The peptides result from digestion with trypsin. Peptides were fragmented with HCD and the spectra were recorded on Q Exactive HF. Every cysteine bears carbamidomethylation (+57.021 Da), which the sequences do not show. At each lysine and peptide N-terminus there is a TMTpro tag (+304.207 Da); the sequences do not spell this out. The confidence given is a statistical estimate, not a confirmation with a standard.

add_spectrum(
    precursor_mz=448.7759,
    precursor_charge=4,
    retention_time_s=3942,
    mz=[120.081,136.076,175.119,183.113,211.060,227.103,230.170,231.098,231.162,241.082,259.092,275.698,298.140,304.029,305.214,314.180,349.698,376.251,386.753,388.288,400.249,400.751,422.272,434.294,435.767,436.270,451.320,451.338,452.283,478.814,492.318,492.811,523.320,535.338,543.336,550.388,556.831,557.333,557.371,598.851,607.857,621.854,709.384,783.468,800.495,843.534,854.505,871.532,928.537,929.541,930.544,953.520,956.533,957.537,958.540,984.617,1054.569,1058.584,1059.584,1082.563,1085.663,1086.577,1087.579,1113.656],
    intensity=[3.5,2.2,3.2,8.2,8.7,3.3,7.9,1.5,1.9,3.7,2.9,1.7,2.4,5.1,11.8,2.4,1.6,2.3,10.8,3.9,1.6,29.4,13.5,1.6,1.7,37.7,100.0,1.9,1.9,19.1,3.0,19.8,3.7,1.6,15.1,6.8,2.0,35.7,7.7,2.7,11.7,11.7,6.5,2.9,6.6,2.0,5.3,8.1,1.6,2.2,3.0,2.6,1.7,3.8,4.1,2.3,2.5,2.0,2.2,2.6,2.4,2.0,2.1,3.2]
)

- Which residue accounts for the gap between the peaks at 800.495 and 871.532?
  The gap amounts to 71.037; the matching residue is alanine (A) at residue mass 71.037.

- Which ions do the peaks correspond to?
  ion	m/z
PE internal	227.103
EE-28 internal	231.098
b_1^2	231.162
EE-18 internal	241.082
EE internal	259.092
y_2^2	275.698
PEA internal	298.140
whole tag	305.214
b_4^2	400.751
y_1-17	434.294
b_5^2	436.270
y_1	451.320
b_6^2	492.811
y_2	550.388
b_7^2	557.333
b_2-17	557.371
b_8^2	621.854
b_4-17	783.468
b_4	800.495
a_5	843.534
b_5-17	854.505
b_5	871.532
b_6	984.617
a_7	1085.663
b_7	1113.656

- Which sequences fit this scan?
  RLPEAIEEVK (very strong)